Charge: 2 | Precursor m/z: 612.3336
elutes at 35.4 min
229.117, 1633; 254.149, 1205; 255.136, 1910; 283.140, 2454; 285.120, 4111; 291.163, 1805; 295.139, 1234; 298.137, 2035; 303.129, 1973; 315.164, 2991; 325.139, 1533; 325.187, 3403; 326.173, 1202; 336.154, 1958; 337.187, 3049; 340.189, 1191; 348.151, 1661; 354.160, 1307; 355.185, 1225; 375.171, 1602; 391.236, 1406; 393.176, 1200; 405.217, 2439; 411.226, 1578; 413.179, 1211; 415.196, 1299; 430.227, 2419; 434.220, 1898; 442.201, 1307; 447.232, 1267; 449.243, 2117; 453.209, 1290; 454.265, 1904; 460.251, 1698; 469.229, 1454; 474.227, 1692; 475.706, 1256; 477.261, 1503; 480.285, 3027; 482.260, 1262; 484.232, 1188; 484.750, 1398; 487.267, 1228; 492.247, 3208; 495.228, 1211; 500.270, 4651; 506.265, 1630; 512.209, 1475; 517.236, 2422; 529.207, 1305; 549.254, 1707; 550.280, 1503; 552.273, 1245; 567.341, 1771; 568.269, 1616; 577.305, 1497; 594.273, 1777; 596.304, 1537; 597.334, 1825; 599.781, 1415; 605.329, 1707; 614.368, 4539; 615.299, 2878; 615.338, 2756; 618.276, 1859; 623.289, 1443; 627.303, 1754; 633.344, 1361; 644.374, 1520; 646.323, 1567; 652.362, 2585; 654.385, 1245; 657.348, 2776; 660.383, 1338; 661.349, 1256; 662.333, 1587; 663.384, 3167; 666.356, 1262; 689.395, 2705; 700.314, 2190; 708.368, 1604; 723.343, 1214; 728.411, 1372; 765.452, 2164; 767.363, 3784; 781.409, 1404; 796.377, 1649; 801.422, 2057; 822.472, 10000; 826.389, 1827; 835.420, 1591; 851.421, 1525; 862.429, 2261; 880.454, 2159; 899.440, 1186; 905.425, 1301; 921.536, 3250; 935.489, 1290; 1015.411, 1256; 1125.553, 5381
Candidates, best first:
1. GSSAVGLTAYVAK, 0.90
Monoisotopic mass: 1222.6558 Da
Mass error: -2.5 ppm
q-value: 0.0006
Precursor neutral mass: 1222.653 Da
Stretches of unproven order: G1-A4, T8-A9, Y10-K13
Fragment annotation: b4-18 (285.120); b4 (303.129); y4 (480.285); y6 (652.362); y7 (765.452); y8 (822.472); y9 (921.536)

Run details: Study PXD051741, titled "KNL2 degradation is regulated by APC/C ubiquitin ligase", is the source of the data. This sample is of Arabidopsis thaliana origin. Conditions of this sample: extract: IgG bead affinity purification, in-gel tryptic digest. The digesting enzyme was trypsin. The data come from maXis.